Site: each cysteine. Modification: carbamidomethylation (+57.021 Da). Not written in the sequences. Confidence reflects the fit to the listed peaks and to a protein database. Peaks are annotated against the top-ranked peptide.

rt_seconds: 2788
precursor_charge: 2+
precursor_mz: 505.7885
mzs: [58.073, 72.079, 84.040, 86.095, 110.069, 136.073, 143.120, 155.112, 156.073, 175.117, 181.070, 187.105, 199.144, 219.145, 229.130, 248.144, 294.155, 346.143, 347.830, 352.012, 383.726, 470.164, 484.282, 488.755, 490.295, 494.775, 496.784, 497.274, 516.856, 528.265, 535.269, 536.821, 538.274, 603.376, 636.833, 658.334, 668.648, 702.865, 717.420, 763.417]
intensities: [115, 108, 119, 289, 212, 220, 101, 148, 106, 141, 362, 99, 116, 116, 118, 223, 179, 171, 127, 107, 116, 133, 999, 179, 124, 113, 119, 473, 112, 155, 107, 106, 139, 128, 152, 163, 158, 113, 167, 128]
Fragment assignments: 175.12 y1; 490.30 y4; 603.38 y5; 717.42 y6; 181.07 b1; 294.16 b2; 496.78 prec-H2O++; 497.27 prec-NH3++; 86.10 immonium L/I; 110.07 immonium H
Proposed peptide: [+43.0058]-HLNITLTR
Certainty: very likely, 90%
Calculated monoisotopic mass: 1009.5669 Da | From protein: Heat shock 70 kDa protein, mitochondrial (L484_014800, W9SKK5) | Location: 333-340 | Residues whose order the peaks leave open: T5-T7

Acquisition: The sample was sourced from Morus alba. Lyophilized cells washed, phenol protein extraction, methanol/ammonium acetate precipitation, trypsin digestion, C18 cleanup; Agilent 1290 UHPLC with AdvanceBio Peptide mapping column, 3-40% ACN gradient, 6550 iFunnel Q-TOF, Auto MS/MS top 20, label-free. Conditions of this sample: material: suspension culture cells; extract: total protein, phenol extraction, tryptic digest. Digest: trypsin. Mass spectrometer 6550 iFunnel Q-TOF LC/MS, fragmentation CID.